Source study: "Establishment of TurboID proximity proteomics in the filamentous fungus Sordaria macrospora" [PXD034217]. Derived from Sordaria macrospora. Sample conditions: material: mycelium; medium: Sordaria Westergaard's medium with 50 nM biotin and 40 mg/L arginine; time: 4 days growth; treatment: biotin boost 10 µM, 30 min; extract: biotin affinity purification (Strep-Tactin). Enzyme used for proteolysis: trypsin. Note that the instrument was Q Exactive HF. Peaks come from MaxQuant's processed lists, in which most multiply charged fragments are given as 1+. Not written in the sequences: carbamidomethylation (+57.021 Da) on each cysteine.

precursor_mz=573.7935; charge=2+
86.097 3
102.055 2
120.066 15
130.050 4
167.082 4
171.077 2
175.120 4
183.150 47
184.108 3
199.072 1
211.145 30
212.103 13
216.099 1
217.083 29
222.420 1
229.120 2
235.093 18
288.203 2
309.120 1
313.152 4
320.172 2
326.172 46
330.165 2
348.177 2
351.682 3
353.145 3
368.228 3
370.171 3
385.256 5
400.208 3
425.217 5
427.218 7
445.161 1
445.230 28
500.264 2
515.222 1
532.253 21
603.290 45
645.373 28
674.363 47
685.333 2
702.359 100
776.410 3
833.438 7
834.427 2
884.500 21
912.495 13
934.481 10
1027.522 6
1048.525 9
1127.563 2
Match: RYPDAVPIDT (confidence 99%)
PTMs: none
Chemical formula: C51H79N13O17
Share of listed intensity explained: 80%
Bonds covered: 7 of 9
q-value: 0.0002
Order taken from the database: R1-Y2, P3-D4
Peak annotations:
86.097: L/I immonium
102.055: y1-H2O
120.066: y1
183.150: internal PI-CO
211.145: internal PI
217.083: y2-H2O
229.120: internal ID
235.093: y2
320.172: b2
326.172: internal PID
330.165: y3-H2O
348.177: y3
351.682: b6++
400.208: b7++
427.218: y4-H2O
445.230: y4
515.222: b4-NH3
532.253: b4
603.290: b5
674.363: a6
685.333: b6-NH3
702.359: b6
884.500: a8
912.495: b8
1027.522: b9